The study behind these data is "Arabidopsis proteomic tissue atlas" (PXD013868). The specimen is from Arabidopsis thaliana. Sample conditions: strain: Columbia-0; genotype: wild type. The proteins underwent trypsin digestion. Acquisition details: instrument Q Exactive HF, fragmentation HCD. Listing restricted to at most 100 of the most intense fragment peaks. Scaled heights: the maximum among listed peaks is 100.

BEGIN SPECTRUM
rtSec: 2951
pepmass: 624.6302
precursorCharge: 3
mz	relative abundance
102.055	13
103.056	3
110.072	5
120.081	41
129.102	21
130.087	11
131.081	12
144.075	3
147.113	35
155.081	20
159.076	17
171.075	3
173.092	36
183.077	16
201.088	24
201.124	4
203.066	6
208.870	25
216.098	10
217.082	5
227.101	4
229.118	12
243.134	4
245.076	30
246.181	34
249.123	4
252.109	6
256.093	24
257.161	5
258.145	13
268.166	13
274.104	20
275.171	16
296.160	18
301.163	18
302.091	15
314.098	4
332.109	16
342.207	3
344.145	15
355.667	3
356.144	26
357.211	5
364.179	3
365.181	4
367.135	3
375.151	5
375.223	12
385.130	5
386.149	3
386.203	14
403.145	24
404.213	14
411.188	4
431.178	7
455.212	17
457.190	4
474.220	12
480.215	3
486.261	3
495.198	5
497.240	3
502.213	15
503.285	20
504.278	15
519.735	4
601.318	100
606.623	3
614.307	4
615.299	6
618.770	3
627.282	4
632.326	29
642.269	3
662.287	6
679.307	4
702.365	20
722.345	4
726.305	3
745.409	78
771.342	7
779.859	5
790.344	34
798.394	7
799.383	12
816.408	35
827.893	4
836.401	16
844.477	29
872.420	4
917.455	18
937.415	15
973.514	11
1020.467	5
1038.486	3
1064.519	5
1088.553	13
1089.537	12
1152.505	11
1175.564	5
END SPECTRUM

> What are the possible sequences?
EALDNHQFTNTPEEVK
ID confidence: very high

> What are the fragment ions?
102.055 (a_1) | 110.072 (imm(H)) | 120.081 (imm(F)) | 129.102 (y_1-18) | 130.087 (y_1-17) | 147.113 (y_1) | 173.092 (a_2) | 183.077 (b_2-18) | 201.088 (b_2) | 201.124 (int LD-28) | 216.098 (int TN) | 227.101 (int PE) | 229.118 (int LD) | 246.181 (y_2) | 249.123 (int FT) | 252.109 (int NH) | 296.160 (b_3-18) | 301.163 (y_5^2+) | 356.144 (int PEE) | 357.211 (y_3-18) | 367.135 (int DNH) | 375.223 (y_3) | 411.188 (b_4-18) | 455.212 (int PEEV) | 457.190 (int TPEE) | 495.198 (int DNHQ) | 519.735 (b_9-18^2+) | 601.318 (y_5) | 627.282 (b_11-18^2+) | 662.287 (b_6-18) | 702.365 (y_6) | 722.345 (y_12^2+) | 771.342 (y_13-17^2+) | 779.859 (y_13^2+) | 790.344 (b_7-18) | 798.394 (y_7-18) | 799.383 (y_7-17) | 816.408 (y_7) | 827.893 (y_14-17^2+) | 836.401 (y_14^2+) | 917.455 (y_8) | 937.415 (b_8-18) | 1064.519 (y_9) | 1152.505 (b_10-18) | 1175.564 (y_10-17)
Probably co-isolated: ASDEVLEVEQK [z=2] - 159.076 (b_2) | 274.104 (b_3) | 275.171 (y_2) | 403.145 (b_4) | 404.213 (y_3) | 502.213 (b_5) | 503.285 (y_4) | 615.299 (b_6) | 632.326 (y_5) | 745.409 (y_6) | 844.477 (y_7) | 973.514 (y_8)